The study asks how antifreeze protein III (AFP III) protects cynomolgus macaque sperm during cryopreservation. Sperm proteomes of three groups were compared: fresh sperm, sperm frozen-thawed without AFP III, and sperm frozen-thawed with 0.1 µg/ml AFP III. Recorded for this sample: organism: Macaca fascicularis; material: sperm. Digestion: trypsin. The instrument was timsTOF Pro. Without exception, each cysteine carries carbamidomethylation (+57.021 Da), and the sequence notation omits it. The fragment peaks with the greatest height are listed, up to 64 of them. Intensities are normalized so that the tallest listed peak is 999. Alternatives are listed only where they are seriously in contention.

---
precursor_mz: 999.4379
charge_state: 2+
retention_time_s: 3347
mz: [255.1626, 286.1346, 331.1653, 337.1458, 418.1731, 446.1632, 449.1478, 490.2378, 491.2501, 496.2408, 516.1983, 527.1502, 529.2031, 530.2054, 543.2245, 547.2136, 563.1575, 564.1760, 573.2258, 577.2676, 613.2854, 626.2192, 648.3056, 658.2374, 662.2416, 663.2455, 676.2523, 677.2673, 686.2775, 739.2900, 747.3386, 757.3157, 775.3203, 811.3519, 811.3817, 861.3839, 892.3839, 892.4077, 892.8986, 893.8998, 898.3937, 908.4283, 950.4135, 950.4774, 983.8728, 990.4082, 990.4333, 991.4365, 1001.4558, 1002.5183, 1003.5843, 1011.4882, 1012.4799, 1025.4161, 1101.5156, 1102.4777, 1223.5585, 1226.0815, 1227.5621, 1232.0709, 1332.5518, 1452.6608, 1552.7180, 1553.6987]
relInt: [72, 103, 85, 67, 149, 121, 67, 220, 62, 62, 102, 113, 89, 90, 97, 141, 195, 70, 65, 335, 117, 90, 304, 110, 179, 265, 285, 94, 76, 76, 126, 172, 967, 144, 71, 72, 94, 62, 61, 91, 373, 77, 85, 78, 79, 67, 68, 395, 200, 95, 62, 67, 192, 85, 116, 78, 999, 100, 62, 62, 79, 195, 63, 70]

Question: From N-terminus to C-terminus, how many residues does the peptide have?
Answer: It has 17 residues.

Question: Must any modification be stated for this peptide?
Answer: No reportable modification.

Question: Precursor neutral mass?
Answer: 1996.861 Da, the result of (m/z minus 1.00728) times 2.

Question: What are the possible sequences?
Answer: VDACTDLPDISYASWER
Certainty: 99%

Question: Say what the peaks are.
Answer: b3+ 286.1346, a4+ 418.1731, b4+ 446.1632, y3+ 490.2378, b5-H2O+ 529.2031, b5+ 547.2136, y4+ 577.2676, y5+ 648.3056, b6+ 662.2416, b7-H2O+ 757.3157, b7+ 775.3203, y6+ 811.3817, y15++ 892.4077, y7+ 898.3937, p-H2O++ 990.4333, y8+ 1011.4882, y10+ 1223.5585, b12-H2O+ 1332.5518, y13+ 1552.7180